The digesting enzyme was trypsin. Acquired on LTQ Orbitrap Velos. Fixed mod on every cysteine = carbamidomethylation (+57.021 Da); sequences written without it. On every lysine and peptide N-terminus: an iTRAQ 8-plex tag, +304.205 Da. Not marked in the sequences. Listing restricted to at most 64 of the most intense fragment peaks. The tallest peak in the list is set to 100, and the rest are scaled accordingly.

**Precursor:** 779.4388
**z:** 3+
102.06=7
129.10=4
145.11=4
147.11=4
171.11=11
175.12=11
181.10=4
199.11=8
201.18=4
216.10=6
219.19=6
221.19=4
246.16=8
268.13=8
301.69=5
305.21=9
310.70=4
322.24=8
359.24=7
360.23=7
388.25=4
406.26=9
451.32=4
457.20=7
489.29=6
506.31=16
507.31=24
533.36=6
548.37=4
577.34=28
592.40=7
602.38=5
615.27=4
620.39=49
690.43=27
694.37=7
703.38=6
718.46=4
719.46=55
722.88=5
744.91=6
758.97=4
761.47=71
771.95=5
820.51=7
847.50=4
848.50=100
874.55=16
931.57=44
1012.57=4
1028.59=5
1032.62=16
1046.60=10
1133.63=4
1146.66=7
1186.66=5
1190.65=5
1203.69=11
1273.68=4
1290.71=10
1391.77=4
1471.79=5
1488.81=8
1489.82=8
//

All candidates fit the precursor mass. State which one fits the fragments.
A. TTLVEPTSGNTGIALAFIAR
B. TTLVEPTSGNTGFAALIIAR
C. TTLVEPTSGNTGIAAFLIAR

A; TTLVEPTSGNTGIALAFIAR. Looking at matched b and y ions, we get 24 for A, 20 for B and 22 for C.

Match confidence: near certain, 99%
Assigned peaks:
b5 848.50
y7 761.47
b4 719.46
b3 620.39
y9 931.57
y5 577.34
y6 690.43
b2 507.31
y4 506.31
y8 874.55
y10 1032.62
y12 1203.69
y1 175.12
internal-GI 171.11
y13 1290.71
b7 1046.60
intact tag 305.21
b1 406.26
y2 246.16
y15 isotope 1489.82
internal-PT 199.11
y15 1488.81
immonium E 102.06
y11 1146.66
internal-PTSGN 457.20
a5 820.51
y3 359.24
a3 592.40
b2-H2O 489.29
internal-NT 216.10
y15^2 744.91
b9 1190.65
b3-H2O 602.38
y12-NH3 1186.66
y15-NH3 1471.79
b7-H2O 1028.59
y14 1391.77
b8 1133.63
internal-PT-H2O 181.10
y13-NH3 1273.68